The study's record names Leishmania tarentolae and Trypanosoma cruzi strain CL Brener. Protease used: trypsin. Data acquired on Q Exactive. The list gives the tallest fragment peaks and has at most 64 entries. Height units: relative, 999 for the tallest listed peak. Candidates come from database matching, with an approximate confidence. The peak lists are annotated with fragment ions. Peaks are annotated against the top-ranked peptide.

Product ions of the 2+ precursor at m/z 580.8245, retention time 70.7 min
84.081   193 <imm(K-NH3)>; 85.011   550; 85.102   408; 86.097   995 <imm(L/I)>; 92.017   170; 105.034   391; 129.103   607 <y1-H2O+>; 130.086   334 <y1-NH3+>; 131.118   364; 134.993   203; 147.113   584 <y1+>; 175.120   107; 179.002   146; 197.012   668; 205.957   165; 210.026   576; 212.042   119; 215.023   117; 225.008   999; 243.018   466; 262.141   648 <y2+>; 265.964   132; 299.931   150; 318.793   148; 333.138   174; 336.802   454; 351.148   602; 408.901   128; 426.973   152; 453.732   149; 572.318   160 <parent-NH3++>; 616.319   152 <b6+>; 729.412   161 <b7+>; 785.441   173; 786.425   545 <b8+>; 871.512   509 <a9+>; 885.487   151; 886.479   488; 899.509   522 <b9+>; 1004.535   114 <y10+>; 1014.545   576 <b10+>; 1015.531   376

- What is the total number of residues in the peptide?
  Length: 11 residues.

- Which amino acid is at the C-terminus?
  K = lysine.

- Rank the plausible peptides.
    RPFTGGLGLDK | 99%

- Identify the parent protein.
  Dihydrolipoyl dehydrogenase (LPD, P90597, Trypanosoma cruzi), residues 284 to 294 (not unique: other genes encoding it, 2).

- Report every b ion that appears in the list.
  b6, b7, b8, b9 and b10.